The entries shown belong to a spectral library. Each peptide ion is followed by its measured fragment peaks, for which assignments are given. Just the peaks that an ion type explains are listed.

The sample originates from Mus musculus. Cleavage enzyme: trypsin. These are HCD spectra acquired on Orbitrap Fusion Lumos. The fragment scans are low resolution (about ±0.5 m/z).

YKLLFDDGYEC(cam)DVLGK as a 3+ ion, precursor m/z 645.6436
120.08 223 imm. F
129.07 493 y1-H2O
136.11 712 imm. Y
147.14 999 y1
187.14 232 y2-NH3
203.11 191 b3++
204.17 504 y2
317.17 405 y3
387.14 185 b3-H2O
416.24 163 y4
531.27 194 y5
691.28 527 y6
692.31 212 y6 iso1
802.31 245 y7-H2O
820.36 696 y7
821.36 299 y7 iso1
Assignment confidence: 0.99

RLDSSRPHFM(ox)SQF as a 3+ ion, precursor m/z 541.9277
120.09 651 imm. F
166.08 439 y1
415.46 999 b10+++
475.32 681 b8++
487.21 377 b12+++
533.23 428 y8++
548.97 437 b9++
622.42 717 b10++
666.01 763 b11++
674.99 297 y5
698.41 325 b6-NH3
729.78 450 b12++
Assignment confidence: 0.99

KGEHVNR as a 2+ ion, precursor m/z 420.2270
110.16 94 imm. H
169.10 115 b2-NH3
175.13 151 y1
186.18 123 b2
263.28 229 y4++
289.16 125 y2
297.23 106 b3-H2O
356.33 313 y6++
370.28 87 y3-H2O
371.23 124 y3-NH3
388.28 305 y3
411.14 297 precursor-H2O++
525.30 760 y4
526.30 235 y4 iso1
654.32 257 y5
711.36 999 y6
712.34 421 y6 iso1
Assignment confidence: 0.99

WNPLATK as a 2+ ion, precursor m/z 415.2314
129.14 372 y1-H2O
130.08 379 y1-NH3
147.10 271 y1
248.19 203 y2
265.37 141 y5++
284.12 553 b2-NH3
319.27 316 y3
432.25 225 y4
529.29 999 y5
643.36 260 y6
644.33 118 y6 iso1
Assignment confidence: 0.99

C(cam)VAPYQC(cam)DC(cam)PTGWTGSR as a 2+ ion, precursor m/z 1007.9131
175.03 133 y1
232.13 999 a2
260.02 608 b2
319.19 169 y3
331.13 502 b3
420.20 231 y4
663.28 289 y6
764.32 144 y7
842.71 538 y14++
861.43 788 y8
862.44 395 y8 iso1
878.52 542 y15++
1021.38 109 y9
1296.47 117 y11
1684.70 174 y14
Assignment confidence: 0.99